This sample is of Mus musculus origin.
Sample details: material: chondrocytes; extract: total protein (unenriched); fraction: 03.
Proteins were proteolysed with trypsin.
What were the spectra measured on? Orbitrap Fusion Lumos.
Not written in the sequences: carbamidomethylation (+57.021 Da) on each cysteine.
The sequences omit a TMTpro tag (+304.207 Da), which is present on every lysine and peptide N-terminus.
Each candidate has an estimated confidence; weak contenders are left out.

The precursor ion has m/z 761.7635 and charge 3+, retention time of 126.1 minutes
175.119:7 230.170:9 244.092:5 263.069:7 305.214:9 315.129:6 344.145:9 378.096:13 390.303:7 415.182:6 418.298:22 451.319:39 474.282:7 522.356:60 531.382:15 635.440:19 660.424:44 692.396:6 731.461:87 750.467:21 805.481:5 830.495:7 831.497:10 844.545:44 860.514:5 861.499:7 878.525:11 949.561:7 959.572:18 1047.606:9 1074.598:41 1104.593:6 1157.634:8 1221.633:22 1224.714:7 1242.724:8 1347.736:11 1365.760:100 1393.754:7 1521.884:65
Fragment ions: 731.461 [b(4)]; 522.356 [y(2)]; 660.424 [b(3)]; 844.545 [b(5)]; 1074.598 [b(7)]; 451.319 [y(1)]; 1221.633 [b(8)]; 418.298 [b(1)]; 750.467 [y(4)]; 635.440 [y(3)]; 959.572 [b(6)]; 531.382 [b(2)]; 378.096 [int(DDM[Oxidation])]; 878.525 [y(5)]; 305.214 [cleaved tag]; 344.145 [int(LDD)]; 1157.634 [b(8)-CH4SO]; 949.561 [y(6)]; 263.069 [int(DM[Oxidation])]; 861.499 [y(5)-NH3]; 390.303 [a(1)]; 415.182 [int(ALDD)]; 315.129 [int(AQD)]; 860.514 [y(5)-H2O]; 244.092 [int(QD)]
Best candidate: LLEALDDM[Oxidation]LAQDIAK
ID confidence: 99%
Modified residues: oxidation on M8
Calculated monoisotopic mass: 2282.2689 Da
Mass error: -0.1 ppm
Share of listed intensity explained: 67%
Backbone bonds with an ion: 14 of 14
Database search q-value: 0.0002
Organism: Mus musculus
Precursor neutral mass: 2282.269 Da